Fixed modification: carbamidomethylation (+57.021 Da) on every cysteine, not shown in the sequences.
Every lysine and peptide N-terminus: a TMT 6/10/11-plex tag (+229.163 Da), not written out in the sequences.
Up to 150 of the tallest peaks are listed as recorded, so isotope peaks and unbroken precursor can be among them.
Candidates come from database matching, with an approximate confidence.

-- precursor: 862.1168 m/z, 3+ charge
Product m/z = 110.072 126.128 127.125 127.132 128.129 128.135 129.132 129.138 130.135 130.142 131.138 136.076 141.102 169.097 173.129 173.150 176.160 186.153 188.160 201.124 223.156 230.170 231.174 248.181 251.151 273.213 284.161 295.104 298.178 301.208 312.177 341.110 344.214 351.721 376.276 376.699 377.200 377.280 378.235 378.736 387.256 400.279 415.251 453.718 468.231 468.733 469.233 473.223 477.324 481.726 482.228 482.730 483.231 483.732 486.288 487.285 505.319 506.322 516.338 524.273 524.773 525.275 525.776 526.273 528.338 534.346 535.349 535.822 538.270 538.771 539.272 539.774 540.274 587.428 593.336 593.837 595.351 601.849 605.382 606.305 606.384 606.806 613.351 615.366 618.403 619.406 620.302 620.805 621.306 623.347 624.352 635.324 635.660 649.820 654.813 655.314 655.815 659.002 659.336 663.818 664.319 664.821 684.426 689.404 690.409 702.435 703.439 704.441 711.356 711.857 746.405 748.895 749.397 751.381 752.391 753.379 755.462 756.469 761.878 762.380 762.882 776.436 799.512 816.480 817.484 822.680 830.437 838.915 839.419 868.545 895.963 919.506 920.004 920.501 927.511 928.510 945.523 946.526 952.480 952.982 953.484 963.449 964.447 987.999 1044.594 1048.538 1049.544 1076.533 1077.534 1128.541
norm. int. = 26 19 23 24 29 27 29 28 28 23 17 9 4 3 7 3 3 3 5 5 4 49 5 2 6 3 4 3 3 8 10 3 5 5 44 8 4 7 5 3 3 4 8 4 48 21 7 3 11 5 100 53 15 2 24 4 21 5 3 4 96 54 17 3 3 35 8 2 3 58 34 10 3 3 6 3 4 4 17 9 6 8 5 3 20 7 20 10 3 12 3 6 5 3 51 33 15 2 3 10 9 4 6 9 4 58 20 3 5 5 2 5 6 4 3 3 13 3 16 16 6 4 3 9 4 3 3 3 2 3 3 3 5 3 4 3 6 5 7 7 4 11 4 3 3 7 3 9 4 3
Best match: NAAHED(-18.01)GGIYSLTVENPAGTK (85%); else anything else (15%)
Molecular formula: C107[13C]8H180N28[15N]2O37; Monoisotopic mass: 2583.3335 Da; Intensity explained: 69%; Bonds covered: 18 of 20; Protein match: Titin (Ttn, A2ASS6); Residues the ladder does not order: D6-G7, L12-T13
Assignments: Imm-H 110.072; reporter ion 126.128; reporter ion 127.125; reporter ion 127.132; reporter ion 128.129; reporter ion 128.135; reporter ion 129.132; reporter ion 129.138; reporter ion 130.135; reporter ion 130.142; reporter ion 131.138; Imm-Y 136.076; PA-28 internal 141.102; PA internal 169.097; SL-28 internal 173.129; SL internal 201.124; intact tag 230.170; intact tag+i 231.174; b4^2 312.177; ED(-18.01)GG internal 341.110; b1 344.214; y5^2 351.721; y1 376.276; b5^2 376.699; b5^2+i 377.200; y1+i 377.280; a2 387.256; b2 415.251; b7^2 453.718; b8-18^2 473.223; y2 477.324; b8^2 482.228; b8^2+i 482.730; b8^2+2i 483.231; b8^2+3i 483.732; b3 486.288; y3-18 516.338; y3 534.346; y3+i 535.349; b9^2 538.771; b9^2+i 539.272; b9^2+2i 539.774; b9^2+3i 540.274; a4 595.351; y4 605.382; y4+i 606.384; b10^2 620.302; b10^2+i 620.805; b10^2+2i 621.306; b4 623.347; b4+i 624.352; b11-18^2 654.813; b11-18^2+i 655.314; b11-18^2+2i 655.815; b11^2 663.818; b11^2+i 664.319; b11^2+2i 664.821; y5-18 684.426; y5 702.435; y5+i 703.439; y5+2i 704.441; b12-18^2 711.356; b12-18^2+i 711.857; y12-17^2 746.405; b13-18^2 761.878; b13-18^2+i 762.380; b13-18^2+2i 762.882; y6 816.480; y6+i 817.484; y7-18 927.511; y7-18+i 928.510; y7 945.523; y7+i 946.526; b8 963.449; b8+i 964.447; y8 1044.594; a9 1048.538; a9+i 1049.544; b9 1076.533; b9+i 1077.534

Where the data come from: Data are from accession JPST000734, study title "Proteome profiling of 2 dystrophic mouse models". Species: Mus musculus. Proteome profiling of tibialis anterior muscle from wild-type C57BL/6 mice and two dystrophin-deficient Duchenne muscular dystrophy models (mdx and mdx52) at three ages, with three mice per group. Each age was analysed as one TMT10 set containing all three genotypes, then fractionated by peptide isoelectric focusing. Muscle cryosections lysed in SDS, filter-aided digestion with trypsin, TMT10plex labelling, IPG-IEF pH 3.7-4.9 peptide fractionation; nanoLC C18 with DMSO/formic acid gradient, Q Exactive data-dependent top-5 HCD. Sample details: strain: C57BL/6 background; material: tibialis anterior muscle; health: mixed: healthy and Duchenne muscular dystrophy models; time: 16 weeks of age; multiplexed genotypes: wild type, mdx, mdx52 (3 mice each); fraction: IEF fraction 57. Protein cleavage by trypsin. The spectra come from Q Exactive, and fragmentation was by HCD.